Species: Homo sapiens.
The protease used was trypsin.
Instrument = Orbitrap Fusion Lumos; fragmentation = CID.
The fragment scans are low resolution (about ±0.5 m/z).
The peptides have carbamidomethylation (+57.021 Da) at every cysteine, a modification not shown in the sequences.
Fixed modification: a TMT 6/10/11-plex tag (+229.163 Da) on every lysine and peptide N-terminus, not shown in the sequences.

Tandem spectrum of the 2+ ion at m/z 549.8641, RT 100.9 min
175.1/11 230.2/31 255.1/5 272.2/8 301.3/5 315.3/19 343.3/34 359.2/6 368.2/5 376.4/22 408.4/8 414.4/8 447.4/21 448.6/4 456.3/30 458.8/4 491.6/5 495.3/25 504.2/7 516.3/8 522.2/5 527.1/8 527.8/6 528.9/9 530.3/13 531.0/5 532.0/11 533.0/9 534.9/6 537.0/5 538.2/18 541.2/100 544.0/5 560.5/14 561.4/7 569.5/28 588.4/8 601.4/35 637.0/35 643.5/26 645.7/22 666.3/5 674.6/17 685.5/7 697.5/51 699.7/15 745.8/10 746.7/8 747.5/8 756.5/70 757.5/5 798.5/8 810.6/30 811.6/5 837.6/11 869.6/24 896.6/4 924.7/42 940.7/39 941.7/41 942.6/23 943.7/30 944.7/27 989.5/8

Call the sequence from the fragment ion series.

The precursor ion at m/z 549.8641 carries charge 2+, so its neutral mass is 1097.714 Da.

y ladder from the C-terminus, baseline water + proton = 19.018:
y1 175.1: +156.1 = R
y 530.3: +355.2 = a stretch that the mass alone does not identify
y 643.5: +113.2 = L/I
y 756.5: +113.0 = L/I
Subtract the last y ion from the whole peptide (MH+): 342.2 = L/I with the terminal +229.16

b ions in order from the N-terminus, measured from a proton (1.007):
b1 343.3: +342.3 = L/I with the terminal +229.16
b2 456.3: +113.0 = L/I
b3 569.5: +113.2 = L/I
b4 697.5: +128.0 = Q
b5 810.6: +113.1 = L/I
b6 924.7: +114.1 = N
Interval from the last b ion to the full peptide (MH+ less H2O): 156.0 = R

For the matched peptide, IILQLNR, the calculated mass is 1097.712 Da. These steps cannot tell L from I.

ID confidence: 99%
Ions assigned:
175.1  y1
272.2  y2-17
315.3  a1
343.3  b1
456.3  b2
530.3  y4
541.2  parent-18(2+)
569.5  b3
643.5  y5
697.5  b4
756.5  y6
757.5  y6+i
810.6  b5
811.6  b5+i
896.6  a6
924.7  b6